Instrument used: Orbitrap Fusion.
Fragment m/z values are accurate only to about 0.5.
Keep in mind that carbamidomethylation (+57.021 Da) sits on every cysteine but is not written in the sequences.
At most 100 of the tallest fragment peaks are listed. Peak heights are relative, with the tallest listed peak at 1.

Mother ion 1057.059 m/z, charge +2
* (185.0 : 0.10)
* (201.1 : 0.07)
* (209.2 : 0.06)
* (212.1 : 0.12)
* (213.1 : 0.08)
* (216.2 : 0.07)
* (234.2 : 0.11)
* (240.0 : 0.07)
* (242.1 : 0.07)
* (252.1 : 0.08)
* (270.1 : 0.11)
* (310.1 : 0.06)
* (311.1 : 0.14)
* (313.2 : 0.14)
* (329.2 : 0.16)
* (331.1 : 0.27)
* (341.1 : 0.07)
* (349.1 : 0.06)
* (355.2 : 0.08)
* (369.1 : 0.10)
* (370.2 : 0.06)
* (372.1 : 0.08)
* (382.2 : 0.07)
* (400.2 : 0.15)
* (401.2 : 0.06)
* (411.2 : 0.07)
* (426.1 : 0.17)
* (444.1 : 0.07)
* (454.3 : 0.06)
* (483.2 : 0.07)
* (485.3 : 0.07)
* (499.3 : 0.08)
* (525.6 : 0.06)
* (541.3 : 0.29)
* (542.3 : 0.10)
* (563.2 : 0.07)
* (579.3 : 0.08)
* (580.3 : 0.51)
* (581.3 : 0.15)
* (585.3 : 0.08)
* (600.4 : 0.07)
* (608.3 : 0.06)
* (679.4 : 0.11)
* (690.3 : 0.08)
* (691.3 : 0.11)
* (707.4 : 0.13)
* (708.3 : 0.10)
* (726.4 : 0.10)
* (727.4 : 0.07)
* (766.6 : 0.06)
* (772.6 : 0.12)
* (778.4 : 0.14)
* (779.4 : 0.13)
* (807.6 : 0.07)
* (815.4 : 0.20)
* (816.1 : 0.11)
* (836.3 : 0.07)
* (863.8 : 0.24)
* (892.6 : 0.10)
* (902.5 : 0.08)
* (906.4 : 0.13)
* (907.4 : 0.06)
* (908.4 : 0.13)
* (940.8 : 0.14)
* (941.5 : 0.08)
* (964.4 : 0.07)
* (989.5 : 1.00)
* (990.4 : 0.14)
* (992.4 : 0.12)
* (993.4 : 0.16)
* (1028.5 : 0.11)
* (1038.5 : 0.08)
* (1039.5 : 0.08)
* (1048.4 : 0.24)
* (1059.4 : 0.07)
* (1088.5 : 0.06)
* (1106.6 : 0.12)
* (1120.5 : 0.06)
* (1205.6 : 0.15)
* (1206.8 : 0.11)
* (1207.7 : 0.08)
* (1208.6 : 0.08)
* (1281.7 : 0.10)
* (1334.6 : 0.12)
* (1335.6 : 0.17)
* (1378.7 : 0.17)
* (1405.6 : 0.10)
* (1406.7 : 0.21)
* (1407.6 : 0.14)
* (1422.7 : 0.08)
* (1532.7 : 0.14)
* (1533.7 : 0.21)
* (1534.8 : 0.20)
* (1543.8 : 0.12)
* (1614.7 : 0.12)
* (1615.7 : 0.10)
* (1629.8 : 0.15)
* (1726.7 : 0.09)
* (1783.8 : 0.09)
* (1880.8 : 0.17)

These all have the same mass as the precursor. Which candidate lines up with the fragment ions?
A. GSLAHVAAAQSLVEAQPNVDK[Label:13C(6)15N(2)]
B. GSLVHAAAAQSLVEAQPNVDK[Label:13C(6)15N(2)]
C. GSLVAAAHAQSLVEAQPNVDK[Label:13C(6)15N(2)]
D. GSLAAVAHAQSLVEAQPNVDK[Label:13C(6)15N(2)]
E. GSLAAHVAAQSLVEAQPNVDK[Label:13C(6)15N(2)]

D, peptide GSLAAVAHAQSLVEAQPNVDK[Label:13C(6)15N(2)].

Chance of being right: 99%
Ions assigned: 989.5 y9-H2O+, 580.3 y5+, 1533.7 b16+, 1406.7 y13+, 1534.8 b16+ isotope, 1335.6 y12+, 329.2 b4+, 993.4 b11+, 1205.6 b13+, 581.3 y5+ isotope, 400.2 b5+, 778.4 b9+, 311.1 b4-H2O+, 1407.6 y13+ isotope, 990.4 y9-H2O+ isotope, 779.4 y7+, 906.4 b10+, 707.4 b8+, 908.4 y8+, 1543.8 y14+, 772.6 y14++, 1614.7 y15+, 1334.6 b14+, 1106.6 b12+, 270.1 y2+, 1206.8 b13+ isotope, 1028.5 y20++, 691.3 y6-NH3+, 679.4 a8+, 816.1 b17++, 1405.6 b15+, 1615.7 y15+ isotope, 369.1 y3+, 372.1 a5+, 252.1 y2-H2O+, 499.3 b6+, 563.2 y5-NH3+, 240.0 b3-H2O+, 382.2 b5-H2O+, 483.2 y4+, 907.4 b10+ isotope, 1120.5 y10+, 1088.5 b12-H2O+